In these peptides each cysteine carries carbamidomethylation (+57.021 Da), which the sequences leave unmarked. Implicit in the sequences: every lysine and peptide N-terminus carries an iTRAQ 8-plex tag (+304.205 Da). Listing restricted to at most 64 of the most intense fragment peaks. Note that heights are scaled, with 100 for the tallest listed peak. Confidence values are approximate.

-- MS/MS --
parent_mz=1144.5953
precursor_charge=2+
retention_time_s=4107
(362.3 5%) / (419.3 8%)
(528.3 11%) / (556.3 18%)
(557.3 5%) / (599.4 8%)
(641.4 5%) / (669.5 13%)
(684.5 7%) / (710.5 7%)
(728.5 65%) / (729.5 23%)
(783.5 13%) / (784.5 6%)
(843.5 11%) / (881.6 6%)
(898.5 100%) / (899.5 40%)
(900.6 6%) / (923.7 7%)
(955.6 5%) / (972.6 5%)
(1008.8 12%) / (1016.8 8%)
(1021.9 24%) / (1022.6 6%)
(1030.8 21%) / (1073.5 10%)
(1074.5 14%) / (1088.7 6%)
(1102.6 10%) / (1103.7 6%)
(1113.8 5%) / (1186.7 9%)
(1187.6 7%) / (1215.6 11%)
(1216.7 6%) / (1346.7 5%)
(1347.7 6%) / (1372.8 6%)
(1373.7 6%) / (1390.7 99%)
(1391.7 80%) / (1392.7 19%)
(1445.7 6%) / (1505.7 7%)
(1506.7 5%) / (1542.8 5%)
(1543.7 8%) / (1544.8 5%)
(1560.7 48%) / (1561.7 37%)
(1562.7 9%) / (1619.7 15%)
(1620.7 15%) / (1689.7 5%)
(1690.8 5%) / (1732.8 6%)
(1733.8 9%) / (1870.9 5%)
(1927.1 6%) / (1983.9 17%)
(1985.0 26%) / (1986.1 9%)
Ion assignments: 599.4: y5; 728.5: y6; 843.5: y7; 972.6: y8; 1073.5: y9; 1186.7: y10; 1390.7: y12; 1505.7: y13; 1619.7: y14; 1732.8: y15; 1927.1: y17; 362.3: b1; 419.3: b2; 556.3: b3; 669.5: b4; 783.5: b5; 898.5: b6; 1102.6: b8; 1215.6: b9; 1445.7: b11; 1560.7: b12; 1689.7: b13; 1030.8: b16(2+); 710.5: y6-18; 1372.8: y12-18; 881.6: b6-17; 1542.8: b12-18; 1543.7: b12-17; 641.4: a4; 1074.5: a8; 528.3: a3 or y9-18(2+); 557.3: b3+i; 729.5: y6+i; 784.5: b5+i; 899.5: b6+i; 1103.7: b8+i; 1216.7: b9+i; 1391.7: y12+i; 1506.7: y13+i; 1544.8: b12-17+i; 1561.7: b12+i; 1620.7: y14+i; 1690.8: b13+i
Proposed sequence: GGHINDGFLTEDERLTPL, confident, 99%
Modifications: only the fixed ones | Theoretical neutral mass: 2287.1751 Da | Bonds covered: 13 of 17 | Protein: Collectrin (Cltrn, Q9ESG3) | Precursor neutral mass: 2287.176 Da | Residues whose order the peaks leave open: G7-F8, R14-T16, P17-L18

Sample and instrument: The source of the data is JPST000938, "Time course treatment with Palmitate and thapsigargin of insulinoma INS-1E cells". In terms of species, the sample is from Rattus rattus. Recorded for this sample: material: INS-1E insulinoma cells; strain: INS-1E. enzyme=trypsin. Instrument: LTQ Orbitrap Velos; fragmentation: CID. Fragment masses are of low resolution, good to about 0.5 m/z.